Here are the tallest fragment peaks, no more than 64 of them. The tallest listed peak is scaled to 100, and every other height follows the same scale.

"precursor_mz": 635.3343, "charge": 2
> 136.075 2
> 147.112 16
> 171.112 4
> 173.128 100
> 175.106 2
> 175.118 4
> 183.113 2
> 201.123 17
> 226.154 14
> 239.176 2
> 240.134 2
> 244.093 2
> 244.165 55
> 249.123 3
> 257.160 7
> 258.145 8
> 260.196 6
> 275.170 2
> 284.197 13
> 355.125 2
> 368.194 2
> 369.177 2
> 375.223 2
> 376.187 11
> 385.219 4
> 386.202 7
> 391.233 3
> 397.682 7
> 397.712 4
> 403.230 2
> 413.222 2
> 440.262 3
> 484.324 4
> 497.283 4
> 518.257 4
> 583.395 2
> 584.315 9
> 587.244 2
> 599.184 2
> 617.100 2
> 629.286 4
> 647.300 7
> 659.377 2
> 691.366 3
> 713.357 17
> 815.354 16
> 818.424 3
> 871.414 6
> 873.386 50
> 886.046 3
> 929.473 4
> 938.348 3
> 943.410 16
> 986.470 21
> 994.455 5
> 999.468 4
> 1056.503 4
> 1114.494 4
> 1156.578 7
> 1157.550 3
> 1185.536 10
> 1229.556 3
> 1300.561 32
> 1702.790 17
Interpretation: IGLIC(+57.02)ESGPPAR 0.99
Error: -0.5 ppm; Share of listed intensity explained: 23%; Bond coverage: 9 of 11; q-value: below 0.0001; Source protein: Aminomethyltransferase (A0A5K4FCG5); Observed mass: 1268.654 Da; Order not fixed by the main ion series: P9-A11
Interpreted peaks:
175.118 y1
440.262 y4
497.283 y5
584.315 y6
713.357 y7
873.386 y8
986.470 y9
1156.578 y11
171.112 b2
284.197 b3

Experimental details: The sample was prepared from Schistosoma mansoni. The sample: material: esophageal fragment of adult worm; time: adult, 45 days after mouse infection. The digest was prepared with trypsin. Note that the instrument was Q Exactive HF.